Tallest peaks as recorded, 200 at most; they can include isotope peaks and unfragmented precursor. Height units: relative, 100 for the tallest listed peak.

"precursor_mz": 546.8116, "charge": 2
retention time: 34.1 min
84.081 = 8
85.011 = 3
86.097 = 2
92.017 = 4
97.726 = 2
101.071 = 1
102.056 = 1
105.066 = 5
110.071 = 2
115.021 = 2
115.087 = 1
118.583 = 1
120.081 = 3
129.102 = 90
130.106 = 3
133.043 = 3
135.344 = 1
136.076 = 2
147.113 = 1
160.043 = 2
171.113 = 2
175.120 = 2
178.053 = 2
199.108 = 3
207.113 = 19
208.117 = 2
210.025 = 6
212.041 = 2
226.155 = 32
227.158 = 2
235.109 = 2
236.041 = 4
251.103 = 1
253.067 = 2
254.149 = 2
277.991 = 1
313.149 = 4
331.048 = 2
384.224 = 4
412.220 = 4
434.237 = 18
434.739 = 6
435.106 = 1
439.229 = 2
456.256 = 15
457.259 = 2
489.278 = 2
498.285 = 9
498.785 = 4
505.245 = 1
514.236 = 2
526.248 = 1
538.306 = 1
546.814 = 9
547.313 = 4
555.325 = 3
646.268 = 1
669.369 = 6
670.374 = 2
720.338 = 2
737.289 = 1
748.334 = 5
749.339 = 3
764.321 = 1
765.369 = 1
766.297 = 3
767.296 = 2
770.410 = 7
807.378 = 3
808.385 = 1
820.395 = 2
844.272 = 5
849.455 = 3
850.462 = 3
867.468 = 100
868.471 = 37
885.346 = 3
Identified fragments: 175.12 is y1; 456.26 is y4; 555.33 is y5; 669.37 is y6; 770.41 is y7; 867.47 is y8; 434.24 is y8++; 498.29 is y9++; 226.16 is b2; 439.23 is y4-NH3; 849.46 is y8-H2O; 489.28 is y9-H2O++; 546.81 is precursor++; 171.11 is PT-CO internal; 199.11 is PT internal; 313.15 is PTN internal; 412.22 is PTNV internal; 84.08 is imm. K-NH3; 227.16 is b2 13C; 434.74 is y8++ 13C; 457.26 is y4 13C; 498.79 is y9++ 13C; 547.31 is precursor++ 13C; 670.37 is y6 13C; 850.46 is y8-H2O 13C; 868.47 is y8 13C
Putative peptide: PKPTNVPSPR 99%
PTMs: none
Calculated monoisotopic mass: 1091.6087 Da
Precursor error: -0.1 ppm
Explained intensity: 57%
From protein: LD47970p (anon-WO0172774.58, Q9VTZ7)
Organism: Drosophila melanogaster
Observed mass: 1091.609 Da

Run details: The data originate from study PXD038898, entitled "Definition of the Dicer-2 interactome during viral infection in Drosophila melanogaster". Taxon: Drosophila melanogaster. Experimental condition: material: whole adult flies; extract: anti-GFP immunoprecipitate. Proteins were proteolysed with trypsin. These spectra were measured on Q Exactive.